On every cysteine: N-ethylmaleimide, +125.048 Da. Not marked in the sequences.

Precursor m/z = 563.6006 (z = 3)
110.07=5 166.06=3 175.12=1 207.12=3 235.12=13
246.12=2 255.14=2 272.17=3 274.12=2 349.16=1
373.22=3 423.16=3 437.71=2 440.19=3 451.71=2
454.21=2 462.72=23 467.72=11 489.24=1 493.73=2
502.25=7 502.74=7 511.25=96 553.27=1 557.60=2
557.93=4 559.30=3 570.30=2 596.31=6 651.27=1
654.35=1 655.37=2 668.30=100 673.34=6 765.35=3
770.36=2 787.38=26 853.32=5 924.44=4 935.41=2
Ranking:
1. RN(-17.03)GELDPHNNWTPR, 70%
2. anything else, 30%
Precursor neutral mass: 1687.780 Da
Marked peaks: 668.30 [b6]; 511.25 [y8²⁺]; 787.38 [y6]; 462.72 [y7²⁺]; 235.12 [internal PH]; 502.74 [y8-NH3²⁺]; 502.25 [y8-H2O²⁺]; 673.34 [y5]; 110.07 [H immonium]; 557.93 [p-NH3³⁺]; 924.44 [y7]; 440.19 [b4]; 559.30 [y4]; 423.16 [b4-NH3]; 272.17 [y2]; 373.22 [y3]; 207.12 [internal PH-CO]; 765.35 [b7]; 255.14 [y2-NH3]; 770.36 [y6-NH3]; 451.71 [b8²⁺]; 557.60 [p-H2O³⁺]; 454.21 [y7-NH3²⁺]; 651.27 [b6-NH3]; 175.12 [y1]; 349.16 [internal PHN]; 553.27 [b5]

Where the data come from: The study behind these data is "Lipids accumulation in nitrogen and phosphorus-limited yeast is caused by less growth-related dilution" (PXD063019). Species in the dataset: Yarrowia lipolytica and Rhodotorula toruloides. Recorded for this sample: strain: IFO0880; material: cells; method: label-free data-dependent acquisition, Orbitrap Fusion Lumos. Digestion enzyme: trypsin. MS2 fragmentation method: HCD.